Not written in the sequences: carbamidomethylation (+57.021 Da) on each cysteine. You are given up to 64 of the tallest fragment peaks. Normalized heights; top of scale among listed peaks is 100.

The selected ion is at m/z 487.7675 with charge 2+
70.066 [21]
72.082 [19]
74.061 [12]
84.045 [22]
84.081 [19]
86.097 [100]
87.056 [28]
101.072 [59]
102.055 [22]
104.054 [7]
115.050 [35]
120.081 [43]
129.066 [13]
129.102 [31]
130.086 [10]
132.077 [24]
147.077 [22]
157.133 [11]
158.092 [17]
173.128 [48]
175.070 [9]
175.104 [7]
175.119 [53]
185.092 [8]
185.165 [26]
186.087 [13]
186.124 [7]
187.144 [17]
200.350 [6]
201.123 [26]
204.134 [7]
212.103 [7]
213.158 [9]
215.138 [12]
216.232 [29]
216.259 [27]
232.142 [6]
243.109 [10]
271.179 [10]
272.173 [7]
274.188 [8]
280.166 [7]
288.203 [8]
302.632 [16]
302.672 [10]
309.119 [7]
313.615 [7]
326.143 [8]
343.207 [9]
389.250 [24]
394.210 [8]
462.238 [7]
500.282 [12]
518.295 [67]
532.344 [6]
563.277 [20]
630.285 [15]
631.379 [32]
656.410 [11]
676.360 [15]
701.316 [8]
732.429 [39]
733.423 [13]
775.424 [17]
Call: GGQTIETIR
Posterior probability: 99%
Modified residues: none
Chemical formula: C40H71N13O15
Calculated monoisotopic mass: 973.5193 Da
Precursor mass error: +1.2 ppm
Backbone bonds with an ion: 7 of 8
Annotation: 86.10 imm. L/I | 518.30 y4 | 101.07 imm. Q | 175.12 y1 | 732.43 y6 | 115.05 b2 | 631.38 y5 | 87.06 a2 | 389.25 y3 | 102.06 imm. E | 84.05 imm. E-H2O | 158.09 y1-NH3 | 500.28 y4-H2O | 74.06 imm. T | 243.11 b3 | 271.18 y2-NH3 | 288.20 y2 | 326.14 b4-H2O

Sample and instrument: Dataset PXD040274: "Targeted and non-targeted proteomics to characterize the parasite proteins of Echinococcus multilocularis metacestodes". Sampled organism(s): Echinococcus multilocularis. Vesicle tissue lysed in 8 M urea, reduced, alkylated, short SDS-PAGE, lane cut into five slices, in-gel trypsin digestion; nanoLC C18 40-min gradient on Q Exactive, data-dependent top-10 label-free acquisition. Sample conditions: material: metacestode vesicle tissue; method: nanoLC C18, Q Exactive, data-dependent label-free. Digestion enzyme: trypsin. The fragments were produced by HCD.